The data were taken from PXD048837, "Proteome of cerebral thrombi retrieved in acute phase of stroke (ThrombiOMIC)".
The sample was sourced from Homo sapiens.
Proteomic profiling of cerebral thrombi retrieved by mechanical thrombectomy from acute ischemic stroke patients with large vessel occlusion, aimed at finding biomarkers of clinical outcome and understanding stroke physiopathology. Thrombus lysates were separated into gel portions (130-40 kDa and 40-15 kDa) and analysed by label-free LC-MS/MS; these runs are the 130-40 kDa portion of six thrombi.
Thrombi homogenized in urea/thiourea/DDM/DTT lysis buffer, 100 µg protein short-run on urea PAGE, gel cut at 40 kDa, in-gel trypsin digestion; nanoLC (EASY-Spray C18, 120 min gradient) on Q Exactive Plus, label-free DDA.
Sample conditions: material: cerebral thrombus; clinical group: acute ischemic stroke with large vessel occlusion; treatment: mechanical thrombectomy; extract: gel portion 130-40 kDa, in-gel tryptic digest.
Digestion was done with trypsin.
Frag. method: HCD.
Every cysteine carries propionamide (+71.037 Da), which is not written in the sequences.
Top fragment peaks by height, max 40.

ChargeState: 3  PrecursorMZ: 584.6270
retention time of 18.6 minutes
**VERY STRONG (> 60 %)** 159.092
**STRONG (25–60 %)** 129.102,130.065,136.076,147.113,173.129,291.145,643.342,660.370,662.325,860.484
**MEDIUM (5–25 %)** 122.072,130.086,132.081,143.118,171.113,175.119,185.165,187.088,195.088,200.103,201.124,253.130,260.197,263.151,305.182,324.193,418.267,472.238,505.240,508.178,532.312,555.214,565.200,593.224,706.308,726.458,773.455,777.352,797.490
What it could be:
* SM[Oxidation]KDDLWSIQNLGTK, 99%
Modifications: oxidation on M2 | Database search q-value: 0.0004 | From protein: Integrin beta-3 (ITGB3, P05106) | Precursor neutral mass: 1750.859 Da | Termini: one end was not made by the enzyme | Residues whose order the peaks leave open: S1-D5, G13-T14
Fragment assignments: {"147.11": "y1", "305.18": "y3", "418.27": "y4", "532.31": "y5", "660.37": "y6", "773.46": "y7", "860.48": "y8", "593.22": "b5", "706.31": "b6", "129.10": "y1-H2O", "130.09": "y1-NH3", "201.12": "y4-NH3(2+)", "643.34": "y6-NH3", "472.24": "int(KDDL)", "159.09": "Imm-W"}